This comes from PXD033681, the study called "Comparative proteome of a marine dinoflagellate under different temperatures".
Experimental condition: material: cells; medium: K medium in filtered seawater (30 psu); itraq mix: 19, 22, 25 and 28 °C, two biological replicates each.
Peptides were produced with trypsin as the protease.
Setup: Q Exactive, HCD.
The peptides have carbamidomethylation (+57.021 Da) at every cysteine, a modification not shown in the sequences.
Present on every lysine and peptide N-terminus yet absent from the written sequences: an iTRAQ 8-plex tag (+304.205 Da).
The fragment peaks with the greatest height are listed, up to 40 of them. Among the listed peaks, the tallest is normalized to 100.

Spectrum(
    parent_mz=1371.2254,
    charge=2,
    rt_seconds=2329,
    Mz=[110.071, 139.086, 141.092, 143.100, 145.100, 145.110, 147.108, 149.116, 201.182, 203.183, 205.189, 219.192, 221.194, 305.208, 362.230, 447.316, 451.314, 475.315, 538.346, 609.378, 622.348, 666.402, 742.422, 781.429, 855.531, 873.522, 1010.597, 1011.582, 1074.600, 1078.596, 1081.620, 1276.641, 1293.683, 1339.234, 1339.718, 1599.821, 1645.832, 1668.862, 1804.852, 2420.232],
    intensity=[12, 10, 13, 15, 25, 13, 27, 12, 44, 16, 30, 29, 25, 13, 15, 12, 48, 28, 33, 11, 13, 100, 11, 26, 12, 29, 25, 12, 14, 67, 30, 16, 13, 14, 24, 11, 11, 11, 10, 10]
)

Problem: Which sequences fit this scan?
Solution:
- GLM[Oxidation]TTIHAMTASQPTVDGASK - 0.98

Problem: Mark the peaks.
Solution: 666.40 (y_4) | 1078.60 (y_8) | 451.31 (y_1) | 538.35 (y_2) | 1081.62 (b_8-CH4SO) | 873.52 (b_6-CH4SO) | 475.32 (b_2) | 781.43 (y_5) | 362.23 (b_1) | 305.21 (whole tag) | 1293.68 (y_10) | 622.35 (b_3) | 447.32 (a_2) | 110.07 (Imm-H) | 609.38 (y_3) | 1645.83 (b_13-H2O)

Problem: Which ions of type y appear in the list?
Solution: y1, y2, y3, y4, y5, y8 and y10.

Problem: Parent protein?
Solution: Glyceraldehyde-3-phosphate dehydrogenase (GAPDH, T2B2L6), residues 153 to 173 (not unique: other genes encoding it, 8).

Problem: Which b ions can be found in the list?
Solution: b1, b2 and b3.